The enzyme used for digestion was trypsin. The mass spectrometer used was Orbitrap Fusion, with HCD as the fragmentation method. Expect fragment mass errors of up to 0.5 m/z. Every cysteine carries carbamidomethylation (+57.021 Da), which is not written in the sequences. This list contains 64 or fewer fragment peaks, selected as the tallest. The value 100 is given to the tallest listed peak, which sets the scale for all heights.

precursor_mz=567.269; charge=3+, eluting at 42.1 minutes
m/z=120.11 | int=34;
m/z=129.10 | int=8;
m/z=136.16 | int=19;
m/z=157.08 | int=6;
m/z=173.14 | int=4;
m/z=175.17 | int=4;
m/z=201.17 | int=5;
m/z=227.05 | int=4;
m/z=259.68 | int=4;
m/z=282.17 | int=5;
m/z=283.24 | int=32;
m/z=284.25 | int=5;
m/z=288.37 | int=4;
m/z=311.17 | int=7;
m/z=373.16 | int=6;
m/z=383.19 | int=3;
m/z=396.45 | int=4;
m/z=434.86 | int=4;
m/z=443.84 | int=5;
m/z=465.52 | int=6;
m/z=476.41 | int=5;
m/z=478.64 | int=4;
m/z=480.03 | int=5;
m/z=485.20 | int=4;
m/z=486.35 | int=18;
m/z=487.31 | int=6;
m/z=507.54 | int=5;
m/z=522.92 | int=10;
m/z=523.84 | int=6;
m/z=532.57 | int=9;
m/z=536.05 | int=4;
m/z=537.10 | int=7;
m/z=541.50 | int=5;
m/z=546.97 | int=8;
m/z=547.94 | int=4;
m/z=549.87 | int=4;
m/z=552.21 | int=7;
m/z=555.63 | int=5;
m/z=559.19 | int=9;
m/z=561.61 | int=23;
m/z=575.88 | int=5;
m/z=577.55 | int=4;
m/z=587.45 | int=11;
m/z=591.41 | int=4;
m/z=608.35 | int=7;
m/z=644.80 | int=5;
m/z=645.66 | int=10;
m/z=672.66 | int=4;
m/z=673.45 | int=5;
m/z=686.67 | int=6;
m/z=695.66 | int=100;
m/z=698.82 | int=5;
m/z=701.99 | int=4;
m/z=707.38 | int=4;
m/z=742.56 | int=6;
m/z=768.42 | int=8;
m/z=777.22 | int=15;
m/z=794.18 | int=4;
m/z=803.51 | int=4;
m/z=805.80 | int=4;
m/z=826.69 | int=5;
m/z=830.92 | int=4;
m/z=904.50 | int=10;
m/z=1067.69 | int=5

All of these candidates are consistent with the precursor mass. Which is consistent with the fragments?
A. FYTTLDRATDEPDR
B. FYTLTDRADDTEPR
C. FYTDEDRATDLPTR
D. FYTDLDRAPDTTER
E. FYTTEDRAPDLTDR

C
Matched b and y fragment ions: 8 for A, 10 for B, 12 for C, 7 for D and 6 for E.

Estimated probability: 0.99
Peak annotations: y12 2+ 695.66, imm F 120.11, a2 283.24, precursor-H2O 3+ 561.61, imm Y 136.16, y4 486.35, y13 2+ 777.22, y10 2+ 587.45, y9 2+ 522.92, b2 311.17, y3 373.16, y8 2+ 465.52, y1-H2O 157.08, y4 isotope 487.31, y11 2+ 644.80, y1 175.17